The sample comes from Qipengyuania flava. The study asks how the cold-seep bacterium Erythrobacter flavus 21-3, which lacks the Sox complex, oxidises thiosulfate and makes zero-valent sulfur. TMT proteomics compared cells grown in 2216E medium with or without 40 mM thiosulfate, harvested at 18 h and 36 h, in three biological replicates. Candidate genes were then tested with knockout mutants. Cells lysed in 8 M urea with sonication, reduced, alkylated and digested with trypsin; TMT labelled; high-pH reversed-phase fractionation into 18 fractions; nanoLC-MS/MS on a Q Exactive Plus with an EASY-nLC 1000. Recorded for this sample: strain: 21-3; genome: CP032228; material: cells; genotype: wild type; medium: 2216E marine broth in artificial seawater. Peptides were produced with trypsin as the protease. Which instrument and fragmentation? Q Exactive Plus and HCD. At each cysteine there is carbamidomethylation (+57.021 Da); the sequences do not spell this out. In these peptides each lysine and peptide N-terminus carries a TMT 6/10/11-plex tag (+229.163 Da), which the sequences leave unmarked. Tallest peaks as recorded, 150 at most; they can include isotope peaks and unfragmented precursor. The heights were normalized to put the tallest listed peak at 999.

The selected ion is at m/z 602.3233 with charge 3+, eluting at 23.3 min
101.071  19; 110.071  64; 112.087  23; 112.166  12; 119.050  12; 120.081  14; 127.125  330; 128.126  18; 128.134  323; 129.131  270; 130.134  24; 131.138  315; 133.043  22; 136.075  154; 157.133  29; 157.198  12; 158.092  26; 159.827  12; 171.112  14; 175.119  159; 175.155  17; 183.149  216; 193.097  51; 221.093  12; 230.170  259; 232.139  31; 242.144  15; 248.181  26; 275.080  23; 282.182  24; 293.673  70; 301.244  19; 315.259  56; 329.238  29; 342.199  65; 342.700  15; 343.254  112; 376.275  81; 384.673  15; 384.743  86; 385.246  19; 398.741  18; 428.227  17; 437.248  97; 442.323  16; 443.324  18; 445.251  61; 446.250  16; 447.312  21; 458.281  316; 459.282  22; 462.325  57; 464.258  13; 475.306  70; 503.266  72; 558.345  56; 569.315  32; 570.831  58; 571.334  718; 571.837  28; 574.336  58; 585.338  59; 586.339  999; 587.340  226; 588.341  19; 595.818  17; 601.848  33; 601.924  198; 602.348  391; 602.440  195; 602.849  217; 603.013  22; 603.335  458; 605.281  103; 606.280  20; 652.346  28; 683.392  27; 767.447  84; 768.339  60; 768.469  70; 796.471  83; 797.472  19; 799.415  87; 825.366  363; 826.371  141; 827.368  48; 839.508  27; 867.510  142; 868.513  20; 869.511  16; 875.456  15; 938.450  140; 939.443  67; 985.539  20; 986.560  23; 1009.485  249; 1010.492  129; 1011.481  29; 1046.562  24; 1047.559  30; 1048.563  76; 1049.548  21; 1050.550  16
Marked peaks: Q immonium 101.071, R-NH3 immonium 112.087, reporter ion 127.125, reporter ion 128.126, reporter ion 128.134, reporter ion 129.131, reporter ion 130.134, reporter ion 131.138, C(cam) immonium 133.043, Y immonium 136.075, y1-NH3 158.092, int(LG) 171.112, y1 175.119, int(GY-CO) 193.097, int(GY) 221.093, cleaved tag 230.170, y2 232.139, int(CN) 275.080, int(PIA) 282.182, a1 315.259, b1 343.254, y6 2+ 384.673, y4-NH3 428.227, y4 445.251, y4 isotope 446.250, b2 458.281, b2 isotope 459.282, a3 558.345, b3-NH3 569.315, b3 586.339, b3 isotope 587.340, b3 2nd isotope 588.341, y5 605.281, y5 isotope 606.280, b4 683.392, y6 768.339, b5 796.471, b5 isotope 797.472, y7 825.366, y7 isotope 826.371, y7 2nd isotope 827.368, b6 867.510, b6 isotope 868.513, b6 2nd isotope 869.511, y8 938.450, y9 1009.485, y9 isotope 1010.492
Assignment: LDQPIALGYCNVGR (secure, 99%)
Modifications: only the fixed ones; Elemental formula: C76[13C]4H130N21[15N]O23S; Share of listed intensity explained: 57%; Order not shown by the fragments: N11-V12